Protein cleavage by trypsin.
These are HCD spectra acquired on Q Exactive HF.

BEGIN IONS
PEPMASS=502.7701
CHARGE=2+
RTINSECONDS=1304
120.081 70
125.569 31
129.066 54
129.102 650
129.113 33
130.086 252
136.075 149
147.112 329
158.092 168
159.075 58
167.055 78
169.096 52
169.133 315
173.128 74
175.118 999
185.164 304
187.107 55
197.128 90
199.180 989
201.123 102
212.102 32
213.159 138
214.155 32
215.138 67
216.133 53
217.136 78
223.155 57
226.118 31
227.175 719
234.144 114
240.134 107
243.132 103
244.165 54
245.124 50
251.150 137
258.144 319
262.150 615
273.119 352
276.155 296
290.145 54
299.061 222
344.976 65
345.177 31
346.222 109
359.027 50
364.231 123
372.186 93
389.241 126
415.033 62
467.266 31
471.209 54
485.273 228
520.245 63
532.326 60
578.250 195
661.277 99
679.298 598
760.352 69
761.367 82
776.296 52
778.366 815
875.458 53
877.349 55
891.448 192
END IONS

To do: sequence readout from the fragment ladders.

The precursor appears at m/z 502.7701 with charge 2+; its neutral mass is 1003.526 Da.

With water plus a proton (19.018) as the starting point, the y ladder from the C-terminus reads:
y1 175.118: +156.100 = R
y2 262.150: +87.032 = S
y(n) 578.250: +316.100 = residues left unassigned
y(n) 679.298: +101.048 = T
y(n) 778.366: +99.068 = V
y(n) 891.448: +113.082 = L/I
What is left from the last y ion to MH+: 113.08 = L/I

Together the steps give LLVT[316.100]SR, with each open stretch written as its mass. L is written for L/I.

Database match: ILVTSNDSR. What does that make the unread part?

316.100 = SND (calculated 316.102)
Total: 1003.530 Da calculated, 1003.526 Da from the precursor.

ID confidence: 99%
Annotation:
- 175.118: y1
- 262.150: y2
- 578.250: y5
- 679.298: y6
- 778.366: y7
- 891.448: y8
- 227.175: b2
- 158.092: y1-NH3
- 245.124: y2-NH3
- 760.352: y7-H2O
- 199.180: a2
- 173.128: internal VT-CO
- 185.164: internal LV-CO
- 201.123: internal VT
- 213.159: internal LV
- 129.113: immonium R